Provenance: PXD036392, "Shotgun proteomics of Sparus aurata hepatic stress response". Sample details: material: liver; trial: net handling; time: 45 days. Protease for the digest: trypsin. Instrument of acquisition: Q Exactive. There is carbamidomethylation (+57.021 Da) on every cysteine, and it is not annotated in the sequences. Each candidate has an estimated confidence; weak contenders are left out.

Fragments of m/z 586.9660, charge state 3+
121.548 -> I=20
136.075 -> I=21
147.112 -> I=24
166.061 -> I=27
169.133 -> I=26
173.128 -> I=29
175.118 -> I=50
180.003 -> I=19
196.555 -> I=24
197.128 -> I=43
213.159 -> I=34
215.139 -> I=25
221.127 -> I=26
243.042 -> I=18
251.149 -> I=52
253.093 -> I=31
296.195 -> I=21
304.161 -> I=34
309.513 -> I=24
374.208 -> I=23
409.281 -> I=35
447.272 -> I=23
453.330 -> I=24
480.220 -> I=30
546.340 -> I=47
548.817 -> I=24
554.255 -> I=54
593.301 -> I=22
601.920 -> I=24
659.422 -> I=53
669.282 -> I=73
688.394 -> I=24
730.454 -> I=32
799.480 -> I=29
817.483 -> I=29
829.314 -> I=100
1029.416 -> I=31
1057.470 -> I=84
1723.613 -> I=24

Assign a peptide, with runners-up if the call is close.
IHPVVLASICDSYER
Conf.: very strong

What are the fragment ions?
y_6 (829.314), y_5 (669.282), y_4 (554.255), b_6 (659.422), b_2 (251.149), y_1 (175.118), b_5 (546.340), internal-PV (197.128), internal-PVVL (409.281), y_2 (304.161), internal-VL (213.159), b_7 (730.454), b_8 (817.483), b_8-H2O (799.480), internal-PV-CO (169.133), b_4 (447.272), internal-PVV (296.195), imm(Y) (136.075)

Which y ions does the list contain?
y1, y2, y4, y5 and y6.